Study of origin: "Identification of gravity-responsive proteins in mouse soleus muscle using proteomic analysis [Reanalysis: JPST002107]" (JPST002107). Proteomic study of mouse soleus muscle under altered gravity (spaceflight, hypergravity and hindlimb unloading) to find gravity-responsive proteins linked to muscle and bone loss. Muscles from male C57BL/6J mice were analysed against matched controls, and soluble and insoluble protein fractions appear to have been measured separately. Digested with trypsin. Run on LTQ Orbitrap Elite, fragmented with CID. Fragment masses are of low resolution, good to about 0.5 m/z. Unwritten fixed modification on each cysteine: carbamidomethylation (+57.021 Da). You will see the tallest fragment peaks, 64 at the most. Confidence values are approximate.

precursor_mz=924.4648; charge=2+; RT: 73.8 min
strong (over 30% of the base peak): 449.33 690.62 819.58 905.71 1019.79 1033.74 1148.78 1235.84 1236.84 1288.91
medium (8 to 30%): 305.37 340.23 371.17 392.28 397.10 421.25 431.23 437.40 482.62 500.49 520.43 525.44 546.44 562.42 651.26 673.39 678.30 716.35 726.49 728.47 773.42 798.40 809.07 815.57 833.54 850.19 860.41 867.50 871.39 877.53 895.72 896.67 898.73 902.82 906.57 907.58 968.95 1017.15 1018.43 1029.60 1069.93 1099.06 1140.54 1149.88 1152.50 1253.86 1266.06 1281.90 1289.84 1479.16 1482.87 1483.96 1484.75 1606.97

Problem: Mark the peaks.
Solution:
* 1235.84 = y12
* 1148.78 = y11
* 819.58 = y8
* 449.33 = y5
* 1033.74 = y10
* 1236.84 = y12 M+1
* 690.62 = y7
* 562.42 = y6
* 1606.97 = y15
* 1029.60 = b9
* 1149.88 = y11 M+1
* 500.49 = b4
* 305.37 = y3
* 815.57 = b7
* 798.40 = b7-NH3
* 371.17 = b3
* 392.28 = y4

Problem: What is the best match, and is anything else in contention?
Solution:
#1 LQEEISDLTEQLGSTGK - 99%